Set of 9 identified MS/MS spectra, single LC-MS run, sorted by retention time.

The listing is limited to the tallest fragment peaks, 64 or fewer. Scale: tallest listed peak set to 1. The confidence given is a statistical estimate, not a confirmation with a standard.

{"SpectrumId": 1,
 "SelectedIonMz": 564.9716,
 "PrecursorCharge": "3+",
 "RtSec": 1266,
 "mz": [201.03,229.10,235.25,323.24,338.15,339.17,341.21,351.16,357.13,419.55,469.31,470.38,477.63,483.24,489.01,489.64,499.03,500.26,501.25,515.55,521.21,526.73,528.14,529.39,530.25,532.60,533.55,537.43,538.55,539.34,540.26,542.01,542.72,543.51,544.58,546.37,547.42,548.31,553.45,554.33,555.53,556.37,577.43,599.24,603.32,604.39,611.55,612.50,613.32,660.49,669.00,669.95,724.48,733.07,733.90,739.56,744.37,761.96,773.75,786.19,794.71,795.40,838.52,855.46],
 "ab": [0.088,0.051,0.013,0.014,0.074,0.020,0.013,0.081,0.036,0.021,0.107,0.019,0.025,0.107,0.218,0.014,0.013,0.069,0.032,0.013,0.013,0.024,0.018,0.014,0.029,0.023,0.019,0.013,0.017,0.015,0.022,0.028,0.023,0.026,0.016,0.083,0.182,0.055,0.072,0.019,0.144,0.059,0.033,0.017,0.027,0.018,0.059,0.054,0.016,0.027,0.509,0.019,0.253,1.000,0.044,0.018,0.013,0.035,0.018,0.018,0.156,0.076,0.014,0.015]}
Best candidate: DIQNQQQVQAAPPKK
Posterior probability: 0.99
Alternative assignments: -
PTMs: none | Theoretical neutral mass: 1691.8955 Da | Source protein: Zinc-ribbon domain-containing protein (SAMN02745229_02999, A0A1M6AQR2) | Protein positions: 5-19 | Protein's organism: Butyrivibrio fibrisolvens | Neutral mass: 1691.893 Da
Fragment ions:
ion	m/z
y13^2	733.07
y12^2	669.00
y13^3	489.01
y4	469.31
a2	201.03
b2	229.10
b3	357.13
b10^2	577.43
y5	540.26
y4 iso1	470.38

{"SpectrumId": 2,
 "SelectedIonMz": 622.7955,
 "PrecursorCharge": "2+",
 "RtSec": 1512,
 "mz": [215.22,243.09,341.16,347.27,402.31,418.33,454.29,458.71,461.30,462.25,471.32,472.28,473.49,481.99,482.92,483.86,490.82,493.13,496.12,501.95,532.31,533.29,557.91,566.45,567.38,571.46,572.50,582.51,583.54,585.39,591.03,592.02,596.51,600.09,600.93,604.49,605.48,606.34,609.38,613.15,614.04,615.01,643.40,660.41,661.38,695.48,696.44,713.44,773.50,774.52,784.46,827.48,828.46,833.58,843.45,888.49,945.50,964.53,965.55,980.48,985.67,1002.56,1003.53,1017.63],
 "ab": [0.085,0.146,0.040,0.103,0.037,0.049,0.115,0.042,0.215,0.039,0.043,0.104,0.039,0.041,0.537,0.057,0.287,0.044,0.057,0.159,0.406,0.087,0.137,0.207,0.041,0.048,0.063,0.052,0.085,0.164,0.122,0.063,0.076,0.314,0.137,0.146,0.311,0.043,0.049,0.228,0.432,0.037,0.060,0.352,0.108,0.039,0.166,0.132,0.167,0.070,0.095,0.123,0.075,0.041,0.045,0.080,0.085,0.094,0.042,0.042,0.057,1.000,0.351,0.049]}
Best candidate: IEGGDLQANGDR
Posterior probability: 0.99
Alternative assignments: -
PTMs: none | Theoretical neutral mass: 1243.5793 Da | Source protein: Phosphomannomutase (SAMN02745229_02790, A0A1M5ZWF3) | Protein positions: 409-420 | Protein's organism: Butyrivibrio fibrisolvens | Neutral mass: 1243.576 Da
Fragment ions:
ion	m/z
y10	1002.56
parent-18^2	614.04
y5	532.31
y6	660.41
y10 iso1	1003.53
y4	461.30
y11^2	566.45
y7	773.50
b7-17	696.44
b6	585.39
y10^2	501.95
b2	243.09
b7	713.44
b5-18	454.29
y6 iso1	661.38
b5	472.28
y3	347.27
b8	784.46
y5 iso1	533.29
a2	215.22
y9	945.50
y8	888.49
y7 iso1	774.52
y6-17	643.40
b7-18	695.48
y4 iso1	462.25

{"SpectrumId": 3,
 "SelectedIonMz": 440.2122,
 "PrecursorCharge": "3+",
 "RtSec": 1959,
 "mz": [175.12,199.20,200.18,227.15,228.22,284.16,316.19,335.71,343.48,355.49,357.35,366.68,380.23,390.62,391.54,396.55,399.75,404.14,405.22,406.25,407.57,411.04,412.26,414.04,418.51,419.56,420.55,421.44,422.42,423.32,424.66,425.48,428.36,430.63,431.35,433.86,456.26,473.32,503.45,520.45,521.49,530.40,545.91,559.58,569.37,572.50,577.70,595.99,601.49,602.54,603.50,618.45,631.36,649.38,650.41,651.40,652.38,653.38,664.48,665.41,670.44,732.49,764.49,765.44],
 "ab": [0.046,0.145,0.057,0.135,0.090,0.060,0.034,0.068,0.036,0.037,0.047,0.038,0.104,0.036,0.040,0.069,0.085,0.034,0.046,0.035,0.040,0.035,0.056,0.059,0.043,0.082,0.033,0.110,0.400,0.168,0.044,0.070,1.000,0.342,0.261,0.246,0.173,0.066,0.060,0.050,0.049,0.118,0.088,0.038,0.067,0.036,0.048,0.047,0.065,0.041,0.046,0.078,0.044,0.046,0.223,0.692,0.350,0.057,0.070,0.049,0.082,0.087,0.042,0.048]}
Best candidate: QMNFQTIGHDK
Posterior probability: 0.99
Alternative assignments: -
PTMs: none | Theoretical neutral mass: 1317.6136 Da | Source protein: DNA-binding transcriptional regulator, MocR family, contains an aminotransferase domain (SAMN02745229_00904, A0A1M5W4Q8) | Protein positions: 289-299 | Protein's organism: Butyrivibrio fibrisolvens | Neutral mass: 1317.615 Da
Fragment ions:
ion	m/z
y4	456.26
y9^2	530.40
y7^2	399.75
y6	670.44
y6^2	335.71
y5	569.37
b5	649.38

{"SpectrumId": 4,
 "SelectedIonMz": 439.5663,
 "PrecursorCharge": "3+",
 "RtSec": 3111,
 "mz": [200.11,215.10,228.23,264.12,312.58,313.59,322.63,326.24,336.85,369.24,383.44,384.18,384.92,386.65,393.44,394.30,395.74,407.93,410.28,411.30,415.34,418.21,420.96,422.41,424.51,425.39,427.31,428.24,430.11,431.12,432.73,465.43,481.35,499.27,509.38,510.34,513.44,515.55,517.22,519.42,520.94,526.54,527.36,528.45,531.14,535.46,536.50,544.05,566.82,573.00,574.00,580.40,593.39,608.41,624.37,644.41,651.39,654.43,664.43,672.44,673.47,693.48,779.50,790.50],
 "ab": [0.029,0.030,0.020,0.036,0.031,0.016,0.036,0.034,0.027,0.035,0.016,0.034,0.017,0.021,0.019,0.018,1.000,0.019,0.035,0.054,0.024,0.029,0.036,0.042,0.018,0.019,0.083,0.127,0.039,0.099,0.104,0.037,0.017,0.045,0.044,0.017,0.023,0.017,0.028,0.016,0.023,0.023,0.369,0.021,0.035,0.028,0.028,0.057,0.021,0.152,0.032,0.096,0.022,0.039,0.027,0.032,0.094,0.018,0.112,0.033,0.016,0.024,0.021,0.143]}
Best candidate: LAGDAVPLDGFNK
Posterior probability: 0.99
Alternative assignments: -
PTMs: none | Theoretical neutral mass: 1315.6772 Da | Source protein: PTS system, fructose-specific IIC component (SAMN02745229_00588, A0A1M5TQ28) | Protein positions: 404-416 | Protein's organism: Butyrivibrio fibrisolvens | Neutral mass: 1315.677 Da
Fragment ions:
ion	m/z
y7^2	395.74
b6	527.36
y7	790.50
b5	428.24
y5	580.40
b6-18	509.38
y4	465.43
b5-18	410.28
b8^2	369.24
b7	624.37
y6	693.48
y11^2	566.82
b6 iso1	528.45
b6-18 iso1	510.34

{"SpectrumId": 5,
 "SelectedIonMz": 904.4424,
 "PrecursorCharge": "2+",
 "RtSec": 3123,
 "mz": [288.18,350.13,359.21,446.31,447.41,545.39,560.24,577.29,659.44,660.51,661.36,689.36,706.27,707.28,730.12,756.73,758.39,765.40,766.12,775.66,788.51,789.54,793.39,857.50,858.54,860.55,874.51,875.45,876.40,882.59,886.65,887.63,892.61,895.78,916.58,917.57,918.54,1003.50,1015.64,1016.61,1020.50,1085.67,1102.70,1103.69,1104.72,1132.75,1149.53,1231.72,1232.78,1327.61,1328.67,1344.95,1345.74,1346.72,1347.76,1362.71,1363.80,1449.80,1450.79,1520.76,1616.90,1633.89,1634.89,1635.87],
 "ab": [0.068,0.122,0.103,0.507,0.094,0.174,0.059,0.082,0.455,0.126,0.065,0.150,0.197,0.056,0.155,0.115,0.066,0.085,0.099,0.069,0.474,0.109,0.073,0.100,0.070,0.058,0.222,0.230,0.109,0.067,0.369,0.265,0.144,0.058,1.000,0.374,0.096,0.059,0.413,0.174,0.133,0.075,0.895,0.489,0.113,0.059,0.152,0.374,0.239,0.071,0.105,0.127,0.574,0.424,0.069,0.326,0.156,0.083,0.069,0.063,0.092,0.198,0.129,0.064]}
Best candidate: YDALNESVQENVSAIR
Posterior probability: 0.99
Alternative assignments: -
PTMs: none | Theoretical neutral mass: 1806.8748 Da | Source protein: ATP-binding cassette, subfamily B (SAMN02745229_00583, A0A1M5TP92) | Protein positions: 193-208 | Protein's organism: Butyrivibrio fibrisolvens | Neutral mass: 1806.870 Da
Fragment ions:
ion	m/z
y8	916.58
y10	1102.70
y12	1345.74
y4	446.31
y10 iso1	1103.69
y7	788.51
y6	659.44
y12 iso1	1346.72
y9	1015.64
y11	1231.72
y8 iso1	917.57
b12	1362.71
y11 iso1	1232.78
b8-17	875.45
b8-18	874.51
b15	1633.89
b6	706.27
y9 iso1	1016.61
y5	545.39
b12 iso1	1363.80
y13^2	730.12
b10	1149.53
b6-17	689.36
b8	892.61
b9	1020.50
b15 iso1	1634.89
y6 iso1	660.51
b3	350.13
b8-17 iso1	876.40
y7 iso1	789.54
y12-17	1328.67
y3	359.21
y4 iso1	447.41
b15-17	1616.90
a7	765.40
b13	1449.80
b5	577.29
y10-17	1085.67
b7	793.39
y12-18	1327.61
b13 iso1	1450.79
y2	288.18
b14	1520.76
b9-17	1003.50
b5-17	560.24
b6 iso1	707.28

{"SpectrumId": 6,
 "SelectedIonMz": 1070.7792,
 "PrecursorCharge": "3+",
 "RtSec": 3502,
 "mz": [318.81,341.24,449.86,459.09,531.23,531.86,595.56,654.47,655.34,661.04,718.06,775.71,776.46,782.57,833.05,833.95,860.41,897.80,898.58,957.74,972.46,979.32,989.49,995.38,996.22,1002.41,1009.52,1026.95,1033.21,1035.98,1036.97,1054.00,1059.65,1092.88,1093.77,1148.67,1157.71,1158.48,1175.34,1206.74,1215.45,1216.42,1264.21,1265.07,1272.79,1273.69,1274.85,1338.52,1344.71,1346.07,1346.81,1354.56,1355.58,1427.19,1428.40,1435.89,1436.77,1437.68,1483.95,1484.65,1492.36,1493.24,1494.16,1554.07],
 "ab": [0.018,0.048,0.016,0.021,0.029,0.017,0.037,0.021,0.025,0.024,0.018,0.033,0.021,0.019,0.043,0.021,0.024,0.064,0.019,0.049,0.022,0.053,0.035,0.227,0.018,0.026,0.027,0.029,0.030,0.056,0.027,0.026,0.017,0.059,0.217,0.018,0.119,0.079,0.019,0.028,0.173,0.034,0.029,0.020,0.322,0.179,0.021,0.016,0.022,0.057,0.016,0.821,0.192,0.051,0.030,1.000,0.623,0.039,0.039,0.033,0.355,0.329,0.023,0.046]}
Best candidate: NLLYYDDEGGNYEDDNMQYEDEPRPR
Posterior probability: 0.99
Alternative assignments: -
PTMs: none | Theoretical neutral mass: 3209.3156 Da | Source protein: Uncharacterized conserved protein YgiM, contains N-terminal SH3 domain, DUF1202 family (SAMN02745229_03133, A0A1M6BDZ8) | Protein positions: 353-378 | Protein's organism: Butyrivibrio fibrisolvens | Neutral mass: 3209.316 Da
Fragment ions:
ion	m/z
y23^2	1435.89
y24^2	1492.36
y21^2	1272.79
y24^3	995.38
y20^2	1215.45
y19^2	1157.71
y18^2	1092.88
y16^2	1035.98
b3	341.24
y13^2	833.05
y8^2	531.23
b17-18^2	1002.41
y10^2	661.04
y5	654.47

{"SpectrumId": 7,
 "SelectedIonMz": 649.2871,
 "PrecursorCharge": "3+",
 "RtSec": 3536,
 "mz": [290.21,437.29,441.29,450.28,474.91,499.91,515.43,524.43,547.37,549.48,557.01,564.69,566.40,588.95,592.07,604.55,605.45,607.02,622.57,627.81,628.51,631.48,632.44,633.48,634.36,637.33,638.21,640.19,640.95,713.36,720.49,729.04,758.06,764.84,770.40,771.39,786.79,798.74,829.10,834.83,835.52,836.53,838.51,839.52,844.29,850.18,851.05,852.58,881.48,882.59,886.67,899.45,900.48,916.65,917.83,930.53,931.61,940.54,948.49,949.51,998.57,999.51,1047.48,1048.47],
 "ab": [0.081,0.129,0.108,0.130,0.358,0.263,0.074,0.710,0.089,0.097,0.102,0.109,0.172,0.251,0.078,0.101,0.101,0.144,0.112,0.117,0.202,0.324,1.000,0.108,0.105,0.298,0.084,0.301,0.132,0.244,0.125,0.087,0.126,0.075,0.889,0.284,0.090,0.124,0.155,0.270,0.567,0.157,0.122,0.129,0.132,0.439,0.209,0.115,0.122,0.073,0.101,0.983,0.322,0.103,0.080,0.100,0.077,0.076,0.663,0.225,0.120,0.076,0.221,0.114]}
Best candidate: TM(+15.99)QTELDLVEGM(+15.99)EFDR
Posterior probability: 0.99
Alternative assignments: -
PTMs: oxidation on M2 and oxidation on M12 | Theoretical neutral mass: 1944.8445 Da | Source protein: Chaperonin GroEL (groEL, A0A1M5YVS5) | Protein positions: 180-195 | Protein's organism: Butyrivibrio fibrisolvens | Neutral mass: 1944.839 Da
Fragment ions:
ion	m/z
y7	899.45
y6	770.40
b9^2	524.43
b8	948.49
b7	835.52
b8^2	474.91
y7 iso1	900.48
y6 iso1	771.39
y8^2	499.91
b10^2	588.95
y5	713.36
b8 iso1	949.51
b9	1047.48
y4	566.40
b7 iso1	836.53
b14^2	829.10
a4 or y7^2	450.28
y3	437.29
b6	720.49
y8	998.57
b9 iso1	1048.47
b15^2	886.67
b8-18	930.53
y2	290.21
y8 iso1	999.51
b9-18^2	515.43

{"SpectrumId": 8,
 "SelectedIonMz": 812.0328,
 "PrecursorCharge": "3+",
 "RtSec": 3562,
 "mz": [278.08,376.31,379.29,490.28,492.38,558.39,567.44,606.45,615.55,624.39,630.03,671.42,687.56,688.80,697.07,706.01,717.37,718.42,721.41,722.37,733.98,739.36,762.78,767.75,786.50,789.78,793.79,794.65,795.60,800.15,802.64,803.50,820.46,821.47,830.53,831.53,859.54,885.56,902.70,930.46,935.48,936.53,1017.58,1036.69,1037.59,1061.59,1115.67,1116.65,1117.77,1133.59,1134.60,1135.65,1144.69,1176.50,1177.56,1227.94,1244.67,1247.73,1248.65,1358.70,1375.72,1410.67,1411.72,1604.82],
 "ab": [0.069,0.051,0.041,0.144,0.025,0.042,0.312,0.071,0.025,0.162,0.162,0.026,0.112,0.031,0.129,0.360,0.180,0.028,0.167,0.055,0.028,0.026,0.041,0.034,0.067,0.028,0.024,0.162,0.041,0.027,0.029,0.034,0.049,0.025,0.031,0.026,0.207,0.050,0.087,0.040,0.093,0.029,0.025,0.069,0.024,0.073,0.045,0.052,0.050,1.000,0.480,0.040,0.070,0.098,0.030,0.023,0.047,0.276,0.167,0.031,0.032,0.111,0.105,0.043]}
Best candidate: TVVETADDVMDPSEDISPEDAAK
Posterior probability: 0.90
Alternative assignments: -
PTMs: none | Theoretical neutral mass: 2433.0741 Da | Source protein: Transcription termination/antitermination protein NusA (nusA, A0A1M6CCX3) | Protein positions: 63-85 | Protein's organism: Butyrivibrio fibrisolvens | Neutral mass: 2433.077 Da
Fragment ions:
ion	m/z
b16^2	859.54
y7	717.37
y12^2	630.03
y13^2	687.56
b11	1176.50
b17^2	902.70
b10	1061.59
b15	1604.82
b9	930.46
y8	830.53
b11 iso1	1177.56
y7 iso1	718.42

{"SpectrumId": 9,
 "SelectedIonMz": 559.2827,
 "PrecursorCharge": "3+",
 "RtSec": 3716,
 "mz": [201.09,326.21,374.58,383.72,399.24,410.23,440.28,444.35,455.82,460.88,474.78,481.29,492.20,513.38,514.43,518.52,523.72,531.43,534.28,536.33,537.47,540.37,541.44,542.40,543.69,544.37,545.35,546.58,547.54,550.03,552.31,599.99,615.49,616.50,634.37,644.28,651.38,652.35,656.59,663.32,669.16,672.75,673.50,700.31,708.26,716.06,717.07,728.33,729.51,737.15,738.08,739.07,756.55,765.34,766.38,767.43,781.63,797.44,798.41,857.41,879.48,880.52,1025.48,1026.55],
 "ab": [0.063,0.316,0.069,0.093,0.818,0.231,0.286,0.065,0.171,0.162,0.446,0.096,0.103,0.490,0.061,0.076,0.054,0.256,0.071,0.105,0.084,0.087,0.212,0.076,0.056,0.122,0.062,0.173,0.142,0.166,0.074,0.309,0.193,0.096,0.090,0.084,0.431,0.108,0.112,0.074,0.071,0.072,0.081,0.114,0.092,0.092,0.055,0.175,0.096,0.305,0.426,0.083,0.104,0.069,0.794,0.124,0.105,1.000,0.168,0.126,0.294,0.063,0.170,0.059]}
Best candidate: LREHDPAELAFYSK
Posterior probability: 0.90
Alternative assignments: -
PTMs: none | Theoretical neutral mass: 1674.8366 Da | Source protein: Glycine--tRNA ligase (glyQS, A0A1M5ZIQ0) | Protein positions: 265-278 | Protein's organism: Butyrivibrio fibrisolvens | Neutral mass: 1674.826 Da
Fragment ions:
ion	m/z
b3	399.24
y9^2	513.38
b8^2	474.78
b5	651.38
b5^2	326.21
b9^2	531.43
b7^2	410.23
y5	615.49
y6	728.33
y9	1025.48
y7	857.41
y4	544.37
b5 iso1	652.35
b4	536.33
b13-18^2	756.55
y6 iso1	729.51
y5 iso1	616.50
b5-17	634.37
b13^2	765.34
b6^2	374.58
y9 iso1	1026.55

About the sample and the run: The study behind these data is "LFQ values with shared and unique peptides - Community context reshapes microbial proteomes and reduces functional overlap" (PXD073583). Conditions of this sample: medium: YCFA medium. Peptides were produced with trypsin as the protease. Fragmentation by CID. Fragment m/z values are accurate only to about 0.5.